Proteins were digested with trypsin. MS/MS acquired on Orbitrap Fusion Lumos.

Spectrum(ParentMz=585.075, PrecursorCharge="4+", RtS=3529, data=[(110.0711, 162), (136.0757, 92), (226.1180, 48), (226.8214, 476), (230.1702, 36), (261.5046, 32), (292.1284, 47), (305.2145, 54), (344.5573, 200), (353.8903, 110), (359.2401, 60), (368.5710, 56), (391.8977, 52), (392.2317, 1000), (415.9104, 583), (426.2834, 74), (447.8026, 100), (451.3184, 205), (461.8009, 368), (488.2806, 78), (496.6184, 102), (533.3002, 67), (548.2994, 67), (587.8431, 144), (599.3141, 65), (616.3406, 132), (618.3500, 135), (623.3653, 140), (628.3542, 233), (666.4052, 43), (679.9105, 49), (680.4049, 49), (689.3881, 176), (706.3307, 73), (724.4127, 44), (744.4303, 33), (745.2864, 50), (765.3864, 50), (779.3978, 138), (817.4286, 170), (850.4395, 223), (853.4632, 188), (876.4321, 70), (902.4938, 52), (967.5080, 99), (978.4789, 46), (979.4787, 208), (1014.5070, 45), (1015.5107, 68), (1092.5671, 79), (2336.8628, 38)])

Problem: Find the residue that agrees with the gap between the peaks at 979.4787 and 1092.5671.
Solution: The gap is 113.0884, which matches leucine or isoleucine (L/I), residue mass 113.0841.

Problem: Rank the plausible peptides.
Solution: [TMTpro]-K[TMTpro]NAHDALEAYQEAIR [0.99]

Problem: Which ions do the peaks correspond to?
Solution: 110.0711 imm H, 136.0757 imm Y, 292.1284 internal YQ, 305.2145 tag ion, 353.8903 b4(3+), 359.2401 y3, 392.2317 b5(3+), 415.9104 b6(3+), 426.2834 b2(2+), 461.8009 b3(2+), 488.2806 y4, 496.6184 b8(3+), 587.8431 b5(2+), 599.3141 y5-NH3, 616.3406 y5, 623.3653 b6(2+), 679.9105 b7(2+), 744.4303 b8(2+), 779.3978 y6, 850.4395 y7, 979.4787 y8, 1092.5671 y9

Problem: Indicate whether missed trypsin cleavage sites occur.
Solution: 1: after K1.

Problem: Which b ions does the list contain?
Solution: b2, b3, b4, b5, b6, b7 and b8.

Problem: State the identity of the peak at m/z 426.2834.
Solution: The identity of the m/z 426.2834 peak is b2(2+): the first 2 residues (KN), charge 2+.